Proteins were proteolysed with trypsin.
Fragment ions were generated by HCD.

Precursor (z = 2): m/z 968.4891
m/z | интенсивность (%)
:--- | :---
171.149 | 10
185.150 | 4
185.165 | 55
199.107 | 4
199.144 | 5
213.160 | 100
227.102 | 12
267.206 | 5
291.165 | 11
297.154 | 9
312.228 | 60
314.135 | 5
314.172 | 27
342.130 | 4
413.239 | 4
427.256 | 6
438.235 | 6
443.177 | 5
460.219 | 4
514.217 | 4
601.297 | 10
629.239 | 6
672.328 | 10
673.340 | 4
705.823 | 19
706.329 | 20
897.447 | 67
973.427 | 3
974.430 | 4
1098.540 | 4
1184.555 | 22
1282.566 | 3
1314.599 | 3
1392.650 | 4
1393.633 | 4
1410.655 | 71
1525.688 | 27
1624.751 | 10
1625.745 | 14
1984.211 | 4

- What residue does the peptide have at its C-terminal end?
  Residue: lysine (K).

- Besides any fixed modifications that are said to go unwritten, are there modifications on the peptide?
  No, there is none to report.

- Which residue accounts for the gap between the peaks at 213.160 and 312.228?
  A residue mass of 99.068, that of valine (V), matches the observed gap of 99.068.

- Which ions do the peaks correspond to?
  171.149	internal VV-CO
185.165	a2
199.107	internal PE-CO
199.144	internal VV
213.160	b2
227.102	internal PE
291.165	y3
297.154	internal APQ
312.228	b3
314.135	internal PES
314.172	internal VVD
342.130	internal DPE
427.256	internal IVVD
438.235	y4
443.177	internal PESE
460.219	internal PQAY
514.217	internal PESEA
601.297	y5
672.328	y6
705.823	y13 2+
706.329	y13 2+ 13C
897.447	y8
1184.555	y11
1392.650	y13-H2O
1393.633	y13-NH3
1410.655	y13
1525.688	y14
1624.751	y15
1625.745	y15 13C

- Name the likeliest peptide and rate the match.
  * VIVVDPESEAPQAYFGSK [high]

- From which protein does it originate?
  PLD phosphodiesterase domain-containing protein (Bd3603, Q6MHE6, Bdellovibrio bacteriovorus), residues 369 to 386.